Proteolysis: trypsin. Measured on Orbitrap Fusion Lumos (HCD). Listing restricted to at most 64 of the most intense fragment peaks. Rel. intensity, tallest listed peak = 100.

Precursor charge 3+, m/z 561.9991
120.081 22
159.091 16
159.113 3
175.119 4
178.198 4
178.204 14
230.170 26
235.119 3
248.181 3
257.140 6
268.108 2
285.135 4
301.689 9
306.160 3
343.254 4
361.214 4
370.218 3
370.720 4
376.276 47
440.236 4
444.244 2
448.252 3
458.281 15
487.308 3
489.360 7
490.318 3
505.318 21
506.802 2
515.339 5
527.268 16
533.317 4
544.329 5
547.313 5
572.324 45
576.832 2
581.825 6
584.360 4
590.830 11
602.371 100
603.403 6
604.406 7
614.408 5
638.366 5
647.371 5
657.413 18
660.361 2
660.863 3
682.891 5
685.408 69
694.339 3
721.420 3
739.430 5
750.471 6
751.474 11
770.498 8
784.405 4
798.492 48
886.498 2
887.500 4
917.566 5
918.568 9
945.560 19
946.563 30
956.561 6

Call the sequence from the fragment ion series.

The precursor at m/z 561.9991 with charge 3+ has a neutral mass of 1682.975 Da.

y series from the C-terminal end, starting value H2O + H+ (19.018):
y1 376.276: +357.258 = K(+229.16)
y2 505.318: +129.042 = E
y3 602.371: +97.053 = P
y4 739.430: +137.059 = H
y5 886.498: +147.068 = F
Last y ion to MH+: 797.48 = a gap, left open

b series, read from the N-terminus, starting from a proton (1.007):
b1 343.254: +342.247 = L/I with the terminal +229.16
b2 458.281: +115.027 = D
b3 572.324: +114.043 = N
b4 685.408: +113.084 = L/I
b5 798.492: +113.084 = L/I
b6 945.560: +147.068 = F

The matched peptide is [TMT6plex]-LDNLIFHPEK[TMT6plex], calculated mass 1682.976 Da. The mass differences alone cannot distinguish L from I.

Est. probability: 0.99
What each peak is: 120.081 [imm F]; 230.170 [tag ion]; 235.119 [internal HP]; 257.140 [internal FH-CO]; 285.135 [internal FH]; 301.689 [y3++]; 343.254 [b1]; 361.214 [y4-H2O++]; 370.218 [y4++]; 376.276 [y1]; 458.281 [b2]; 487.308 [y2-H2O]; 505.318 [y2]; 544.329 [a3]; 572.324 [b3]; 581.825 [b8-NH3++]; 584.360 [y3-H2O]; 602.371 [y3]; 657.413 [a4]; 685.408 [b4]; 721.420 [y4-H2O]; 739.430 [y4]; 770.498 [a5]; 798.492 [b5]; 886.498 [y5]; 917.566 [a6]; 945.560 [b6]